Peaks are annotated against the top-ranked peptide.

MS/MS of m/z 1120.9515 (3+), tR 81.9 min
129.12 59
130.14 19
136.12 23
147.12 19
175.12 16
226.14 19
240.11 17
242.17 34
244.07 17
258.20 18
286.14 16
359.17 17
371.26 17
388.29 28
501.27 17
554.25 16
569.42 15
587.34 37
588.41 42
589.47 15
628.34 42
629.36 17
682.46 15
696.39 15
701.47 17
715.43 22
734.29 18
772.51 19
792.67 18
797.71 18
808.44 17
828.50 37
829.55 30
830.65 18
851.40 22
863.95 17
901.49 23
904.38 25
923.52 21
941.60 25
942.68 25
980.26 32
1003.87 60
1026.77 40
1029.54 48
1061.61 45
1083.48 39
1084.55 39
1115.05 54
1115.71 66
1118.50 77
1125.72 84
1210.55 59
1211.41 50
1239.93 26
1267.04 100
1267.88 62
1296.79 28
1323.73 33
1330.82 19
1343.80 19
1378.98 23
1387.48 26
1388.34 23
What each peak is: 147.12 (y1 +K); 388.29 (y3 +LQ); 501.27 (y4 +I); 588.41 (y5 +S); 701.47 (y6 +I); 772.51 (y7 +A); 901.49 (y8 +Q(+0.98)); 1029.54 (y9 +Q); 1061.61 (y19(2+)); 1118.50 (y20(2+) +N); 1210.55 (y22(2+) +AI); 1267.04 (y23(2+) +L); 1323.73 (y24(2+) +I); 1083.48 (y29(3+)); 242.17 (b2 +LK); 371.26 (b3 +E); 587.34 (b5 +TD); 715.43 (b6 +Q); 828.50 (b7 +I); 941.60 (b8 +L); 1125.72 (b10 +AI); 1296.79 (b12 +NG); 863.95 (b23(3+)); 1330.82 (b24(2+) +A); 1387.48 (b25(2+) +I); 129.12 (y1-H2O); 258.20 (y2-NH3); 569.42 (b5-H2O); 923.52 (b8-H2O); 1378.98 (y25-H2O(2+) or b25-NH3(2+)); 1115.05 (precursor-H2O(3+)); 589.47 (y5 iso1)
Interpretation: LKETDQILAINGQVLDQTITHQQ(+0.98)AISILQK, high, 85%; or LKETDQILAINGQVLDQTITHQ(+0.98)QAISILQK, very low, 10%
Calculated mass: 3359.8300 Da | Matched intensity: 57% | Bonds covered: 18 of 29 | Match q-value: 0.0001 | Measured neutral mass: 3359.833 Da | Order not fixed by the main ion series: T4-D5, A9-I10, Q13-H21, L28-Q29

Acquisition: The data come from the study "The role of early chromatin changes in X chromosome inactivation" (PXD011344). Sample from Mus musculus. Conditions of this sample: strain: TX1072 female embryonic stem cell line or derived clone; material: embryonic stem cell nuclear extract; extract: anti-FLAG immunoprecipitation, on-bead digest. The protease used was trypsin. Run on Orbitrap Fusion, fragmented with HCD. Fragment tolerance: 0.5 m/z.